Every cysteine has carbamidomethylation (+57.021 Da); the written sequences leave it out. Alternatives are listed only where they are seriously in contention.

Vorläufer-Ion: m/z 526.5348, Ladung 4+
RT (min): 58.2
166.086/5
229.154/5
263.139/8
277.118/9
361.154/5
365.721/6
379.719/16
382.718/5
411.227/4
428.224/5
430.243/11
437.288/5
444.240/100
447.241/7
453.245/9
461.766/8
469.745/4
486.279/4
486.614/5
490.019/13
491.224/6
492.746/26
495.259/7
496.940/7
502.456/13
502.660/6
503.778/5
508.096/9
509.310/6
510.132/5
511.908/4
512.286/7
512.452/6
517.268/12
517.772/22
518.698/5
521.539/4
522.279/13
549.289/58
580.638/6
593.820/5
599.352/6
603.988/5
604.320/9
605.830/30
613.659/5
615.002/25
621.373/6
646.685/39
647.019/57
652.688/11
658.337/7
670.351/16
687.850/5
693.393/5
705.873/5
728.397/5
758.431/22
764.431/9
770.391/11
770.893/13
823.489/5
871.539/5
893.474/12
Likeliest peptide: RREAAAAEELIEAEKAAKF 99%
Modified residues: none
Theoretical neutral mass: 2102.1120 Da
Precursor mass error: -0.9 ppm
Cleavages seen: 9 of 18
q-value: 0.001
Protein: Uncharacterized protein (CHLRE_06g278255v5, A0A2K3DPC8)
Fragment ions:
y_1: 166.09
y_6: 693.39
y_7: 764.43
y_7 2+: 382.72
y_8: 893.47
y_8 2+: 447.24
y_9 2+: 503.78
b_8 2+: 428.22
b_9 2+: 492.75
b_10 2+: 549.29
b_11 2+: 605.83
b_12 2+: 670.35
b_13 2+: 705.87
b_14 2+: 770.39
b_17 3+: 603.99
b_18 3+: 646.69
p-NH3 4+: 522.28
b_17 3+ iso1: 604.32
b_18 3+ iso1: 647.02
b_14 2+ iso1: 770.89

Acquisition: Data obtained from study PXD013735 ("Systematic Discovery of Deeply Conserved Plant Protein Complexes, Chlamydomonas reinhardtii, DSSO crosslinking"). Biological source: Chlamydomonas reinhardtii. Co-fractionation and crosslinking mass spectrometry to discover conserved protein complexes in Chlamydomonas reinhardtii. A native cell extract was separated by size exclusion chromatography. Each fraction was crosslinked with DSSO and digested with trypsin or chymotrypsin, and each digest was run twice. The sample: run type: fraction series; strain: UTEX 90; material: whole-cell native extract; treatment: DSSO crosslinking (0.5 mM, 1 hour); extract: size exclusion chromatography fraction of native extract; fraction: SEC fraction 15. enzyme=chymotrypsin. Tandem mass spectra were obtained on Orbitrap Fusion Lumos by means of CID fragmentation.